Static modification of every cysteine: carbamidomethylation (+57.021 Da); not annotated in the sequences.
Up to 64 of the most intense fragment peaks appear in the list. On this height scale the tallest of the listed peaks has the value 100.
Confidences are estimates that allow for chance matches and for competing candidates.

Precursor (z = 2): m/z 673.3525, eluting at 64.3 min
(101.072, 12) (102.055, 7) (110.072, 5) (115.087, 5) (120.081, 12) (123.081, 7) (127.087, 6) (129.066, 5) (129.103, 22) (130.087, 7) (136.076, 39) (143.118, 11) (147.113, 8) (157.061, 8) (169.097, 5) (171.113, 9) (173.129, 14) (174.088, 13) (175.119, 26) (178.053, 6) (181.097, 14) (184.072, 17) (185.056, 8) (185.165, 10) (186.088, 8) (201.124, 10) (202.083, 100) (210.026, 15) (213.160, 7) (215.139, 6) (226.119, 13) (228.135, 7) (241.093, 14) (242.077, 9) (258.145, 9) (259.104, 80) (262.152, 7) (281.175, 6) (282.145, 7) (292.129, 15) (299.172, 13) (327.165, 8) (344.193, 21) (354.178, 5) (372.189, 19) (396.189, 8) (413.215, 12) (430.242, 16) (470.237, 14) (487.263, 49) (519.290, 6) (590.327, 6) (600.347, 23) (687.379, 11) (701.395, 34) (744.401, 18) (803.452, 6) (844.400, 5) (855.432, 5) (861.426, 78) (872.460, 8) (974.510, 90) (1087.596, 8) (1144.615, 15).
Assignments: 175.12 = y1 +R | 262.15 = y2 +S | 430.24 = y4 +PA | 487.26 = y5 +G | 600.35 = y6 +L | 701.40 = y7 +T | 861.43 = y8 +C | 974.51 = y9 +I | 1087.60 = y10 +L | 1144.62 = y11 +G | 202.08 = b2 +NS | 259.10 = b3 +G | 372.19 = b4 +L | 413.22 = y4-NH3 | 470.24 = y5-NH3 | 844.40 = y8-NH3 | 184.07 = b2-H2O | 185.06 = b2-NH3 | 241.09 = b3-H2O | 242.08 = b3-NH3 | 354.18 = b4-H2O | 174.09 = a2 | 344.19 = a4 | 143.12 = int GL-CO | 169.10 = int PA | 171.11 = int GL | 215.14 = int TL | 226.12 = int GPA | 258.15 = int SGL
Top candidate: NSGLICTLGPASR
Conf.: 99%
Formula: C55H96N18O19S; Calculated mass: 1344.6820 Da; Mass error: +6.3 ppm; Cleavages seen: 10 of 12; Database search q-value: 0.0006; Precursor neutral mass: 1344.690 Da

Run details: Protein digestion was performed with trypsin. The peptide ions were fragmented by HCD; the mass spectrometer was Q Exactive.